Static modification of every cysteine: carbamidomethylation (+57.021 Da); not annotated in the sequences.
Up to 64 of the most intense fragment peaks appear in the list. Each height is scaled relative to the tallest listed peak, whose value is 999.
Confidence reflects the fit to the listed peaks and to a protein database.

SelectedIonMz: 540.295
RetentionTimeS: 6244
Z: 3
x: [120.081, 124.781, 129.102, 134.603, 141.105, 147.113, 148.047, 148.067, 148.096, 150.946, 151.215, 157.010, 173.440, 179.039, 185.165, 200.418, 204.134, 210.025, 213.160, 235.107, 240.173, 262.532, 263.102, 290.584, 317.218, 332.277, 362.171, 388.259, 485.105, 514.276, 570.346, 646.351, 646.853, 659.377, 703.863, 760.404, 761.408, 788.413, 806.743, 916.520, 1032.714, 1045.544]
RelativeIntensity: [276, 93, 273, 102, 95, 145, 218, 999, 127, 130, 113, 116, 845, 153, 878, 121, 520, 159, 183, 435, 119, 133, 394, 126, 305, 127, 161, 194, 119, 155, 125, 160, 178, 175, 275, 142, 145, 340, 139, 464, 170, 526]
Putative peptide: VLDFVEKEEAAALGK [99%]
Modifications: none
Chemical formula: C73H119N17O24
Matched intensity: 58%
Cleavages seen: 11 of 14
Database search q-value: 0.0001
Organism: Mus musculus
Observed mass: 1617.863 Da
Order taken from the database: F4-V5, E9-A11
Peak annotations: 147.11 (y1+); 204.13 (y2+); 317.22 (y3+); 388.26 (y4+); 659.38 (y7+); 788.41 (y8+); 916.52 (y9+); 1045.54 (y10+); 646.35 (y12++); 703.86 (y13++); 760.40 (y14++); 213.16 (b2+); 129.10 (y1-H2O+); 514.28 (y10-H2O++); 185.17 (a2+); 235.11 (int DF-CO); 263.10 (int DF); 362.17 (int DFV); 120.08 (imm(F)); 646.85 (y12++ iso1)

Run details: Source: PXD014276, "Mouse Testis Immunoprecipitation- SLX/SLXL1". This sample is of Mus musculus origin. The sample: material: testis lysate; treatment: SLX/SLXL1 antibody immunoprecipitation. Protease used: trypsin. Fragmentation technique: HCD.